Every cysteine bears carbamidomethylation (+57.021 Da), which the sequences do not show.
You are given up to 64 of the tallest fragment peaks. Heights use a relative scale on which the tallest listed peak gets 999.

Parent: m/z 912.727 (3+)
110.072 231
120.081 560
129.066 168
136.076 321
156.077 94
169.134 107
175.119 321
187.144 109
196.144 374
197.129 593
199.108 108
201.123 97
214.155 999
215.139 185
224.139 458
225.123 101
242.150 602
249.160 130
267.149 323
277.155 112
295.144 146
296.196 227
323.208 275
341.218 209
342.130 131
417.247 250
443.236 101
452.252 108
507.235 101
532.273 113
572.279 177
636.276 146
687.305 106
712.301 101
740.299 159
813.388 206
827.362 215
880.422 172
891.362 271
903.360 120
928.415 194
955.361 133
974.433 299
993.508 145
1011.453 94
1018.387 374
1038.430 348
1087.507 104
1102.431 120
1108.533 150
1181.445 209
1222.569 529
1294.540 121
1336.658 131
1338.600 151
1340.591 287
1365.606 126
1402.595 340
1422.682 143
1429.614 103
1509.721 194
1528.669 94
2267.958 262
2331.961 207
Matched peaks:
- y(1), 175.119
- y(4), 507.235
- y(5), 636.276
- y(8), 955.361
- y(9), 1102.431
- b(2), 242.150
- b(3), 341.218
- y(4)-CH4SO, 443.236
- y(5)-CH4SO, 572.279
- y(6)-CH4SO, 687.305
- y(8)-CH4SO, 891.362
- y(9)-CH4SO, 1038.430
- y(12)-CH4SO, 1429.614
- y(19)-CH4SO, 2331.961
- b(2)-H2O, 224.139
- b(2)-NH3, 225.123
- b(3)-H2O, 323.208
- b(11)-H2O, 1340.591
- a(2), 214.155
- int. PED, 342.130
- int. PEDFNH, 740.299
- immonium H, 110.072
- immonium F, 120.081
- immonium Y, 136.076
Shortlist:
  QIVPEDFNHYDYIFGM(+15.99)DEANM(+15.99)R [0.90]
Chemical formula: C120H170N30O40S2; Calculated mass: 2735.1632 Da; Explained intensity: 46%; Bond coverage: 7 of 21; Observed mass: 2735.159 Da; Residues whose order the peaks leave open: Q1-I2, P4-I13, G15-D17, A19-M21

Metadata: The study covers Spodoptera frugiperda and Trichoplusia ni. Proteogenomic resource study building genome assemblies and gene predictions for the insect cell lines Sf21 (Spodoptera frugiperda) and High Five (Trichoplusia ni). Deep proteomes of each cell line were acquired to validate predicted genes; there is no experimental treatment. Experimental condition: strain: Sf21; material: cells; extract: tryptic peptides, high pH reversed-phase prefractionated; method: MaxQuant Andromeda peak list, HCD FTMS. Digestion enzyme: trypsin. Where isotope peaks gave a fragment's charge, it was converted to its singly charged m/z.